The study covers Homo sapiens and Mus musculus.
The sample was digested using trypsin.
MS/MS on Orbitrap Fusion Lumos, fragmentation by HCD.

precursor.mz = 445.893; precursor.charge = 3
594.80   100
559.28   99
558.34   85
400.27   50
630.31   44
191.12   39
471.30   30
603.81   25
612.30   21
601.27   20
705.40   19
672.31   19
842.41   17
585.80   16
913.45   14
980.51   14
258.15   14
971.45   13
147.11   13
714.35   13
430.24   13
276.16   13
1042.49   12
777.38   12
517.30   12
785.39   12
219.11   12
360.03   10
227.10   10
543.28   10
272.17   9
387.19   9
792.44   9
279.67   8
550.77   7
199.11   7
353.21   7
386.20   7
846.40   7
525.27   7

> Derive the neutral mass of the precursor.
From (m/z − 1.00728) × 3 we get 1334.657 Da.

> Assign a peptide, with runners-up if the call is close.
FASQRNDIQEK [almost certain]

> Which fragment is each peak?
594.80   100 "y10++"
559.28   99 "y9++"
558.34   85 "?"
400.27   50 "?"
630.31   44 "?"
191.12   39 "a2"
471.30   30 "?"
603.81   25 "?"
612.30   21 "?"
601.27   20 "?"
705.40   19 "?"
672.31   19 "?"
842.41   17 "?"
585.80   16 "y10-H2O++"
913.45   14 "?"
980.51   14 "?"
258.15   14 "y2-H2O"
971.45   13 "?"
147.11   13 "y1"
714.35   13 "?"
430.24   13 "?"
276.16   13 "y2"
1042.49   12 "?"
777.38   12 "?"
517.30   12 "y4"
785.39   12 "?"
219.11   12 "b2"
360.03   10 "?"
227.10   10 "?"
543.28   10 "?"
272.17   9 "?"
387.19   9 "y3-NH3"
792.44   9 "?"
279.67   8 "?"
550.77   7 "y9-NH3++"
199.11   7 "?"
353.21   7 "?"
386.20   7 "y3-H2O"
846.40   7 "?"
525.27   7 "?"
Probably mixed in: KPESTSFSAPRK [z=3] - 400.27 y3, 471.30 y4, 543.28 b5, 558.34 y5, 630.31 b6, 705.40 y6, 777.38 b7, 792.44 y7, 980.51 y9